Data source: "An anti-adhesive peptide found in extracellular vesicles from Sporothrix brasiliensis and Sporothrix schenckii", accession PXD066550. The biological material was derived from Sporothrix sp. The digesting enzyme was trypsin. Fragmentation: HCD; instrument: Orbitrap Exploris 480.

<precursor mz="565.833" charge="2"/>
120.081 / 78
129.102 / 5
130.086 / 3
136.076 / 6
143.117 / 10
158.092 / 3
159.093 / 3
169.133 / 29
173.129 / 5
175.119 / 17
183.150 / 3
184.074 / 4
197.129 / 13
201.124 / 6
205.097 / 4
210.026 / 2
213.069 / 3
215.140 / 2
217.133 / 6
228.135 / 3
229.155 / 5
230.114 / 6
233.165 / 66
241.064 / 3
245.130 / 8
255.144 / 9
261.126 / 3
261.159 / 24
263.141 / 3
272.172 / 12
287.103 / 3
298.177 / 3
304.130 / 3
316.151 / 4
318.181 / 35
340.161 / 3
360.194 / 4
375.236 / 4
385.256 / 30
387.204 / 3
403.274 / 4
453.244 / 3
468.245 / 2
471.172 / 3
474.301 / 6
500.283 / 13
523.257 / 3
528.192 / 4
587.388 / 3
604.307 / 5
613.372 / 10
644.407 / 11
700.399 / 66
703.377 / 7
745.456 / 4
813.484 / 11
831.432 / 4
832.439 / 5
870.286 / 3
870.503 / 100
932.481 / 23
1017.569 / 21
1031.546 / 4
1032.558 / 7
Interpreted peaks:
- 175.119: y1+
- 272.172: y2+
- 385.256: y3+
- 500.283: y4+
- 613.372: y5+
- 700.399: y6+
- 813.484: y7+
- 870.503: y8+
- 1017.569: y9+
- 261.159: b2+
- 318.181: b3+
- 158.092: y1-NH3+
- 255.144: y2-NH3+
- 233.165: a2+
- 173.129: int. LS-CO
- 201.124: int. LS
- 205.097: int. FG
- 316.151: int. SLD
- 120.081: imm. F
Proposed peptides:
1. LFGLSLDLPR, high, 99%
Monoisotopic mass: 1129.6495 Da | Explained intensity: 68% | Cleavages seen: 9 of 9 | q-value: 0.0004 | Residues whose order the peaks leave open: none